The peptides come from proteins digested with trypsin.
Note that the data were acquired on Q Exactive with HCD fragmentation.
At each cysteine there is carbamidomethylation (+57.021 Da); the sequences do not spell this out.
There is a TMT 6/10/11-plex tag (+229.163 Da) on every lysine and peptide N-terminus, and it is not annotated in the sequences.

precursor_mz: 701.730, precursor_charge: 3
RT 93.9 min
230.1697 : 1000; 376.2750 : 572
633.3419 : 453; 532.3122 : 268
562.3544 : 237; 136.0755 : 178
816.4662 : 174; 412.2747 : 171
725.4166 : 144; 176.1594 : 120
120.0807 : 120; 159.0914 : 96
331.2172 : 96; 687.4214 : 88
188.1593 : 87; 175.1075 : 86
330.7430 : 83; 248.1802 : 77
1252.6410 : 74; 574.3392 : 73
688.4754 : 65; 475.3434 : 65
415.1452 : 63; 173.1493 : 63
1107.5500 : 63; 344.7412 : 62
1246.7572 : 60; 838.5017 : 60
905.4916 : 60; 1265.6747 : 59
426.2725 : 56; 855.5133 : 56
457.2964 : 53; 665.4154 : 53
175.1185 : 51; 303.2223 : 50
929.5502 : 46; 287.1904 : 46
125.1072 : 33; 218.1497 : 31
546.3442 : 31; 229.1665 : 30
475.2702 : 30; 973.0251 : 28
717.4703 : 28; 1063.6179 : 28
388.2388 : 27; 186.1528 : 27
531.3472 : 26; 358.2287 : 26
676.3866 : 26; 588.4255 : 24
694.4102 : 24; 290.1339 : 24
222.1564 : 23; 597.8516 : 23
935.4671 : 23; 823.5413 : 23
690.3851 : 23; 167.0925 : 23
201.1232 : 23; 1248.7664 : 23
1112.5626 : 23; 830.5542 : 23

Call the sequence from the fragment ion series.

For precursor m/z 701.730 and charge 3+: neutral mass 2102.168 Da.

Take water plus a proton (19.018) as the start and read the y series from the C-terminus:
y1 376.2750: +357.2572 = K(+229.16)
y2 562.3544: +186.0794 = W
y3 725.4166: +163.0622 = Y
y4 838.5017: +113.0851 = L/I
y? 1252.6410: +414.1393 = an open gap
What is left from the last y ion to MH+: 850.53 = an open gap

Stepping through the b ions from the N-terminus, beginning from a proton (1.007):
b1 331.2172: +330.2099 = T with the terminal +229.16
b2 688.4754: +357.2582 = K(+229.16)
b? 1063.6179: +375.1425 = an open gap
b? 1265.6747: +202.0568 = a mass that would fit D + S

Given the precursor mass, the b ion at 688.4754 and the y ion at 1252.6410 break bonds that are 163.07 apart: Y
Given the precursor mass, the b ion at 1063.6179 and the y ion at 1252.6410 break bonds that are 212.08 apart: a mass that would fit D + P

Sequence with mass gaps: TKY<gap 212.08><gap 202.0568>LYWK. L is written for L/I.

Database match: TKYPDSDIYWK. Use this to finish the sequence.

212.08 Da is PD, whose residues add up to 212.080.
202.0568 Da is SD, whose residues add up to 202.059.
The peptide's calculated mass is 2102.166 Da.

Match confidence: 99%
Peaks accounted for: 376.2750 y1+; 562.3544 y2+; 725.4166 y3+; 838.5017 y4+; 1252.6410 y8+; 331.2172 b1+; 688.4754 b2+; 344.7412 b2++; 426.2725 b3++; 1063.6179 b5+; 532.3122 b5++; 1265.6747 b7+; 633.3419 b7++; 303.2223 a1+; 823.5413 a3+; 415.1452 int PDSD; 136.0755 imm(Y); 159.0914 imm(W); 230.1697 tag ion